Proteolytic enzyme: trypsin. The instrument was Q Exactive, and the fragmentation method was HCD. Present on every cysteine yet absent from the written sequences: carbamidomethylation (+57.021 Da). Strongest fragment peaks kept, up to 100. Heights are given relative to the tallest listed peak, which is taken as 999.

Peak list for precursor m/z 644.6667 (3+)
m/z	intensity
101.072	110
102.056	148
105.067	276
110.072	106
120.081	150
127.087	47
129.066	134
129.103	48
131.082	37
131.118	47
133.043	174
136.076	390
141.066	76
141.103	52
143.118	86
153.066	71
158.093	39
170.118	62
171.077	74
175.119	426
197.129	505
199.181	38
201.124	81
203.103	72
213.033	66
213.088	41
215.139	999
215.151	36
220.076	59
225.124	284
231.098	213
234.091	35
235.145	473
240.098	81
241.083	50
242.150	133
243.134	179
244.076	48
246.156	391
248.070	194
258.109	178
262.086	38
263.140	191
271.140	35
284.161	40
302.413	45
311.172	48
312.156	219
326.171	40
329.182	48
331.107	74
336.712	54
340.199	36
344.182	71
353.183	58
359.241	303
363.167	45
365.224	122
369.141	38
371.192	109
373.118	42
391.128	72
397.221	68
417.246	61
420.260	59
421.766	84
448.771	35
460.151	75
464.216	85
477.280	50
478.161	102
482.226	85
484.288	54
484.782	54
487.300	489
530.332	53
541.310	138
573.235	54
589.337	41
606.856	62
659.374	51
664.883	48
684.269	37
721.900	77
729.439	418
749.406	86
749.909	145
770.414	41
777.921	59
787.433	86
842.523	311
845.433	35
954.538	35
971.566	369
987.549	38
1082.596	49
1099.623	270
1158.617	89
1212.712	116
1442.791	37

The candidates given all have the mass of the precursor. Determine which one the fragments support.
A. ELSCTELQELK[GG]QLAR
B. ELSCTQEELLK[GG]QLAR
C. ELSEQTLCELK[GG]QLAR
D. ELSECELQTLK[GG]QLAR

A - ELSCTELQELK[GG]QLAR. Matched b and y ion counts: 16 for A, 12 for B, 11 for C and 10 for D.

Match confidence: almost certain
Fragment annotation:
175.119	y1
246.156	y2
359.241	y3
487.300	y4
729.439	y5
365.224	y5^2+
842.523	y6
421.766	y6^2+
971.566	y7
1099.623	y8
1212.712	y9
606.856	y9^2+
1442.791	y11
721.900	y11^2+
845.433	y13^2+
243.134	b2
158.093	y1-NH3
954.538	y7-NH3
477.280	y7-H2O^2+
1082.596	y8-NH3
541.310	y8-H2O^2+
225.124	b2-H2O
312.156	b3-H2O
573.235	b5-H2O
102.056	a1
215.139	a2
201.124	int(LS)
203.103	int(TE-CO)
213.088	int(TE-H2O)
220.076	int(SC-CO)
231.098	int(TE)
234.091	int(CT-CO)
240.098	int(QE-H2O)
242.150	int(LQ)
244.076	int(CT-H2O)
248.070	int(SC)
258.109	int(QE)
262.086	int(CT)
326.171	int(TEL-H2O)
344.182	int(TEL)
353.183	int(ELQ-H2O)
371.192	int(ELQ)
373.118	int(CTE-H2O)
391.128	int(CTE)
478.161	int(SCTE)
484.288	int(LK[GG]Q)
101.072	imm(Q)
133.043	imm(C(cam))